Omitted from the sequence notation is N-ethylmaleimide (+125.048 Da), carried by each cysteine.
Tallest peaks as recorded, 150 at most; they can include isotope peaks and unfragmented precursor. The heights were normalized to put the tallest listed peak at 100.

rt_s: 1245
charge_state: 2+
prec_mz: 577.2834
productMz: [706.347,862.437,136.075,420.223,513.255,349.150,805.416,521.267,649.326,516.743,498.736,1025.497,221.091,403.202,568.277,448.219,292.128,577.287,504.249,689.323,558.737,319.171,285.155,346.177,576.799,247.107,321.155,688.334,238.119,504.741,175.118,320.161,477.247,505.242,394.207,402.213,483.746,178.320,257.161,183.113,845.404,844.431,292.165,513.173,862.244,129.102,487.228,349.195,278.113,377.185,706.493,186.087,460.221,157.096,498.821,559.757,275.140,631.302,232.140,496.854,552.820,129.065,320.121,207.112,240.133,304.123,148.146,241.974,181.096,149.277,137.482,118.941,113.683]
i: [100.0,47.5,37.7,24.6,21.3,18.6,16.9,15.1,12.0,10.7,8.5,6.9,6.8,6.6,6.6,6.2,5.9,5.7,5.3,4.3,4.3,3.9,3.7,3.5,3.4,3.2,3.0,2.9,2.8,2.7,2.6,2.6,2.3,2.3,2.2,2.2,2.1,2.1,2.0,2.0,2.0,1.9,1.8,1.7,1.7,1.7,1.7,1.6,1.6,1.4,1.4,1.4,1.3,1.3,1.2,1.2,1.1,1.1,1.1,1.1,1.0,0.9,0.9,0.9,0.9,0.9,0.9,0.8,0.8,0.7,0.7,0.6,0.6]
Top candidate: GAYGVGQTTSGR
Assignment confidence: 99%
Other candidates: none close
PTMs: none; Error: -0.1 ppm; Measured neutral mass: 1152.552 Da; Order taken from the database: G1-A2
Peaks accounted for: 175.118 y1, 232.140 y2, 319.171 y3, 420.223 y4, 521.267 y5, 649.326 y6, 706.347 y7, 805.416 y8, 862.437 y9, 1025.497 y10, 513.255 y10²⁺, 129.065 b2, 292.128 b3, 349.150 b4, 448.219 b5, 402.213 y4-H2O, 688.334 y7-H2O, 689.323 y7-NH3, 394.207 y8-H2O²⁺, 844.431 y9-H2O, 845.404 y9-NH3, 504.741 y10-NH3²⁺, 487.228 b6-H2O, 321.155 a4, 568.277 p-H2O²⁺, 577.287 p²⁺, 129.102 internal-GV-CO, 157.096 internal-GV, 186.087 internal-GQ, 221.091 internal-YG, 285.155 internal-VGQ, 320.161 internal-YGV, 377.185 internal-YGVG, 136.075 imm Y, 505.242 y10-NH3²⁺ isotope

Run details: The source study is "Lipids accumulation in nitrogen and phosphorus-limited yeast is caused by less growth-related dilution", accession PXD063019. Species listed for the study: Yarrowia lipolytica and Rhodotorula toruloides. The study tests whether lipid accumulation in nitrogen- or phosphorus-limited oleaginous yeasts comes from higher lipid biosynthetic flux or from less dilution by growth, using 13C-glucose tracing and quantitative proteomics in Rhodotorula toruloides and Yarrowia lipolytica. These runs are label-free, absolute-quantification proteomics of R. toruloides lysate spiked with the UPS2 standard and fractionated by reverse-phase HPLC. Sample details: strain: IFO0880; material: cells; method: label-free data-dependent acquisition, Orbitrap Fusion Lumos. Proteolysis was carried out with trypsin. Fragmented using HCD.